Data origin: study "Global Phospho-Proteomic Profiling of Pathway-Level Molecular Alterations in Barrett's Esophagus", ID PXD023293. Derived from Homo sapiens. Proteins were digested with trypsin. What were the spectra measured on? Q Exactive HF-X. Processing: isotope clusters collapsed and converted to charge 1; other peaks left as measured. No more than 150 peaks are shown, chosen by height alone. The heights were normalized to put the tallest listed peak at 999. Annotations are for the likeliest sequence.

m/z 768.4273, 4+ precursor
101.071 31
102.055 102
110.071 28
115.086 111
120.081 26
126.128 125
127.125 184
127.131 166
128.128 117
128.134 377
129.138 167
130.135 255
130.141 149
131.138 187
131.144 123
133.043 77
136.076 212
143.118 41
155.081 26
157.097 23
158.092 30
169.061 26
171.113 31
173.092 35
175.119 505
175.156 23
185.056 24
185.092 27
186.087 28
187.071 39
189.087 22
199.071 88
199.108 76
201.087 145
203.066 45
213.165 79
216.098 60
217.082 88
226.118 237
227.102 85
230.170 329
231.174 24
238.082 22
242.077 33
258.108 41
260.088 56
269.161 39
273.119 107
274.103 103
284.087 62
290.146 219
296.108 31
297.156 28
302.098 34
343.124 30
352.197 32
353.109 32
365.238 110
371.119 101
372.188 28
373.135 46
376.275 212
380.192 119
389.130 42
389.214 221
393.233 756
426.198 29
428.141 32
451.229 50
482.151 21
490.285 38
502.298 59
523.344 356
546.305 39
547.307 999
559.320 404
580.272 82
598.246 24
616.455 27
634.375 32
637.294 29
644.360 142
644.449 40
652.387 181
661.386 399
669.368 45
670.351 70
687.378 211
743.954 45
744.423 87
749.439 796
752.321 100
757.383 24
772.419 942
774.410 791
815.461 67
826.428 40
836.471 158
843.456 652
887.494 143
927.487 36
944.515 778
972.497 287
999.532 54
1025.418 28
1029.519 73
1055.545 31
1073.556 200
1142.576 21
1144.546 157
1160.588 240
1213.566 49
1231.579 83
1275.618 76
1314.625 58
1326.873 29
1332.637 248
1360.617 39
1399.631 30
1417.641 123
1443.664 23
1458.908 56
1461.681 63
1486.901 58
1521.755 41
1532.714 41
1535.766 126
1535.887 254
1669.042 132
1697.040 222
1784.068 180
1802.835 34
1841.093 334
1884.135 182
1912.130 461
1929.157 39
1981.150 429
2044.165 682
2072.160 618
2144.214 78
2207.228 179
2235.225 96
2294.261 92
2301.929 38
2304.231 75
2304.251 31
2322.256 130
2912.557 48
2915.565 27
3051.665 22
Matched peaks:
376.275	y1
523.344	y2
652.387	y3
749.439	y4
836.471	y5
999.532	y6
644.449	b2
1326.873	b6
1486.901	b7
743.954	b7(2+)
1697.040	b9
1784.068	b10
1841.093	b11
1912.130	b12
2072.160	b13
2235.225	b14
2322.256	b15
634.375	y3-H2O
1213.566	y8-NH3
2304.231	b15-H2O
616.455	a2
1458.908	a7
1669.042	a9
1884.135	a12
2044.165	a13
2207.228	a14
2294.261	a15
216.098	int(SGA)
843.456	int(PVEK[TMT6plex]C[Carbamidomethyl])
102.055	immonium E
120.081	immonium F
133.043	immonium C(cam)
136.076	immonium Y
230.170	intact tag
126.128	reporter
127.125	reporter
127.131	reporter
128.128	reporter
128.134	reporter
129.138	reporter
130.135	reporter
130.141	reporter
131.138	reporter
131.144	reporter
231.174	intact tag 13C
Best hit: [TMT6plex]-GK[TMT6plex]PVEK[TMT6plex]C[Carbamidomethyl]PLSGAC[Carbamidomethyl]YSPEFK[TMT6plex]
Confidence in the match: confident
PTMs: a TMT 6/10/11-plex tag on the N-terminus, a TMT 6/10/11-plex tag on K2, a TMT 6/10/11-plex tag on K6, carbamidomethylation on C7, carbamidomethylation on C13 and a TMT 6/10/11-plex tag on K19; Precursor error: -0.1 ppm; Residues whose order the peaks leave open: G1-K2, P3-K6, P8-L9